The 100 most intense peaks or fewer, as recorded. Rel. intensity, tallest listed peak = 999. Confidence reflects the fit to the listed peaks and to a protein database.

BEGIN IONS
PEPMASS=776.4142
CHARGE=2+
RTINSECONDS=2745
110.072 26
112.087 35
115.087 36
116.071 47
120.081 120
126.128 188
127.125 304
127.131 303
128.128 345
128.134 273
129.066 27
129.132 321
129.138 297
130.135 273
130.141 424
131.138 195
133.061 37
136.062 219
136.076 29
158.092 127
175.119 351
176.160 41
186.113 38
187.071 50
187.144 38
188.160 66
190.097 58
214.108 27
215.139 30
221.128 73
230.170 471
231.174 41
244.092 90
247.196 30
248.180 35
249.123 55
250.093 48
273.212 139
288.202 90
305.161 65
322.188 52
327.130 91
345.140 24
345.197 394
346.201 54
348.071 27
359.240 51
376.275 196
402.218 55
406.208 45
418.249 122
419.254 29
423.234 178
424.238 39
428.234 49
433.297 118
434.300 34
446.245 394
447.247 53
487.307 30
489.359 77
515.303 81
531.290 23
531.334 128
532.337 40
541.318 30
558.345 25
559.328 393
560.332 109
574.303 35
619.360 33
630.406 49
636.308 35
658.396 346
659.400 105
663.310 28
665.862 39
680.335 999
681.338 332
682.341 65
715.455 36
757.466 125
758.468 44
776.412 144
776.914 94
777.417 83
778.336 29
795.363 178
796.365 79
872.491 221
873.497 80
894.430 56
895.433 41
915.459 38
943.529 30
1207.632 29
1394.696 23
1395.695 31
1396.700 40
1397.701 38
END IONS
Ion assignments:
mz,ion
175.119,y1
322.188,y2
423.234,y3
680.335,y6
795.363,y7
894.430,y8
1207.632,y11
345.197,b1
446.245,b2
559.328,b3
658.396,b4
757.466,b5
872.491,b6
943.529,b7
158.092,y1-NH3
305.161,y2-NH3
406.208,y3-NH3
663.310,y6-NH3
778.336,y7-NH3
428.234,b2-H2O
541.318,b3-H2O
418.249,a2
531.334,a3
630.406,a4
776.412,parent++
129.066,internal-AG
187.071,internal-N[Deamidated]A
187.144,internal-TI-CO
215.139,internal-TI
221.128,internal-TF-CO
244.092,internal-N[Deamidated]AG
249.123,internal-TF
112.087,immonium R-NH3
120.081,immonium F
230.170,intact tag
126.128,reporter ion
127.125,reporter ion
127.131,reporter ion
128.128,reporter ion
128.134,reporter ion
129.132,reporter ion
129.138,reporter ion
130.135,reporter ion
130.141,reporter ion
131.138,reporter ion
231.174,intact tag isotope
346.201,b1 isotope
419.254,a2 isotope
424.238,y3 isotope
447.247,b2 isotope
532.337,a3 isotope
560.332,b3 isotope
659.400,b4 isotope
681.338,y6 isotope
682.341,y6 2nd isotope
758.468,b5 isotope
776.914,parent++ isotope
777.417,parent++ 2nd isotope
796.365,y7 isotope
873.497,b6 isotope
895.433,y8 isotope
Possible sequences:
1) [TMT6plex]-DTIVVN[Deamidated]AGETFR (confident, 99%)
Modified residues: a TMT 6/10/11-plex tag on the N-terminus and deamidation on N6
Mass error: -0.3 ppm
Bond coverage: 10 of 11
Protein: Titin (Ttn, A2ASS6)
Residues: 25422-25433
Measured neutral mass: 1550.814 Da

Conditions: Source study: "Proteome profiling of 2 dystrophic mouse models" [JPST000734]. The sample derives from Mus musculus. Sample details: strain: C57BL/6 background; material: tibialis anterior muscle; health: mixed: healthy and Duchenne muscular dystrophy models; time: 16 weeks of age; multiplexed genotypes: wild type, mdx, mdx52 (3 mice each); fraction: IEF fraction 07. The sample was digested using trypsin. Peptides were fragmented with HCD and the spectra were recorded on Q Exactive.